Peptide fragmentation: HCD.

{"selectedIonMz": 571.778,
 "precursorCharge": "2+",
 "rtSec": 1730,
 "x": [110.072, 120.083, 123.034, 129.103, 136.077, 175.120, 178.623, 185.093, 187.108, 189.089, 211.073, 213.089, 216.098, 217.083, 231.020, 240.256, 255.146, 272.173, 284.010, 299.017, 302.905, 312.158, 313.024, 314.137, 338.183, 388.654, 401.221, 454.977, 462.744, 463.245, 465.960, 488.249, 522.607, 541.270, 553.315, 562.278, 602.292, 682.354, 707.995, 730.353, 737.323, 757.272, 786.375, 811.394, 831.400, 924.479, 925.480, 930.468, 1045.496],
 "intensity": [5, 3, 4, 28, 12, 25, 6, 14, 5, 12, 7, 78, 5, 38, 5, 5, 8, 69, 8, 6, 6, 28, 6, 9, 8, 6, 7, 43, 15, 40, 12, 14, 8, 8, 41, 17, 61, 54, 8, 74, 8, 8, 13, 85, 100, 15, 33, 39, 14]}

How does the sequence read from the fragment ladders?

The neutral mass is 1141.541 Da for the 2+ precursor at m/z 571.778.

In the y series, reading runs from the C-terminus and begins at water plus a proton (19.018):
y1 175.120: +156.102 = R
y2 272.173: +97.053 = P
y4 488.249: +216.076 = a gap (could be D + T, or E + S, in either order)
y5 602.292: +114.043 = N
y6 730.353: +128.061 = Q
y7 831.400: +101.047 = T
y8 930.468: +99.068 = V
y9 1045.496: +115.028 = D
Subtract the last y ion from the whole peptide (MH+): 97.05 = P

b ladder, starting at 1.007 for a proton, read from the N-terminus:
b2 213.089: +212.082 = a gap (could be D + P, in either order)
b3 312.158: +99.069 = V

What the steps support is PDVTQN{216.076}PR; they leave the rest open.

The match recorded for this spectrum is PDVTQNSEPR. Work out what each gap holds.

SE weighs 216.075, for the gap of 216.076.
Peptide mass: 1141.536 Da (calculated).

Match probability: 99%
What each peak is:
* 175.120 = y1
* 185.093 = a2
* 189.089 = int. SE-CO
* 213.089 = b2
* 217.083 = int. SE
* 255.146 = y2-NH3
* 272.173 = y2
* 312.158 = b3
* 314.137 = int. SEP
* 488.249 = y4
* 602.292 = y5
* 730.353 = y6
* 831.400 = y7
* 930.468 = y8
* 1045.496 = y9